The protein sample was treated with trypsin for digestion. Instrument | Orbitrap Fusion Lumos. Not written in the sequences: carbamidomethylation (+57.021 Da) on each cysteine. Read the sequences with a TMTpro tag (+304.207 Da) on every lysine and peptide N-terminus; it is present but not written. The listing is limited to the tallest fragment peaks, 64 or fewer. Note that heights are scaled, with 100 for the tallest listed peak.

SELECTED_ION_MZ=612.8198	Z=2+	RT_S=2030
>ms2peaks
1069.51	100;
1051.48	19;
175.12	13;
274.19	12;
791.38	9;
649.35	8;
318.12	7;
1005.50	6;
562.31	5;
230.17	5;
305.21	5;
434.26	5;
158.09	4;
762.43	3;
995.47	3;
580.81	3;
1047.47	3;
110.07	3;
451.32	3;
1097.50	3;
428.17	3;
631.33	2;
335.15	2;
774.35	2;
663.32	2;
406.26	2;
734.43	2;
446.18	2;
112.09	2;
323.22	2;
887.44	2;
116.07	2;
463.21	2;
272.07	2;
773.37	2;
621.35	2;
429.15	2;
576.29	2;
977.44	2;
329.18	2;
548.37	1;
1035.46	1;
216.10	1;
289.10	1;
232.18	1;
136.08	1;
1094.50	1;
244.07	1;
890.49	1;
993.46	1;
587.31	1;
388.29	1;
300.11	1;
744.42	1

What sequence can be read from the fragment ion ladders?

The precursor at m/z 612.8198, charge 2+, has a neutral mass of 1223.625 Da.

We read the y series from the C-terminus, starting from water plus a proton (19.018):
y1 175.12: +156.10 = R
y2 335.15: +160.03 = C(+57.02)
y3 463.21: +128.06 = Q
y4 576.29: +113.08 = L/I
y5 663.32: +87.03 = S
y6 791.38: +128.06 = Q
From the final y ion to the full peptide (MH+): 433.25 = E with the terminal +304.21

For the b series, read from the N-terminus and start from a proton (1.007):
b1 434.26: +433.25 = E with the terminal +304.21
b2 562.31: +128.05 = Q
b3 649.35: +87.04 = S
b4 762.43: +113.08 = L/I
b5 890.49: +128.06 = Q
Interval from the last b ion to the full peptide (MH+ less H2O): 316.13 = a mass that would fit C(+57.02) + R

The matched peptide is EQSLQCR, calculated mass 1223.625 Da. Telling L from I takes more than these masses.

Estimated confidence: 99%
Fragment ions: 112.09: immonium R-NH3, 158.09: y(1)-NH3, 175.12: y(1), 305.21: intact tag, 318.12: y(2)-NH3, 329.18: QSL internal, 335.15: y(2), 406.26: a(1), 434.26: b(1), 446.18: y(3)-NH3, 463.21: y(3), 562.31: b(2), 576.29: y(4), 621.35: a(3), 631.33: b(3)-H2O, 649.35: b(3), 663.32: y(5), 734.43: a(4), 744.42: b(4)-H2O, 762.43: b(4), 773.37: y(6)-H2O, 774.35: y(6)-NH3, 791.38: y(6), 890.49: b(5)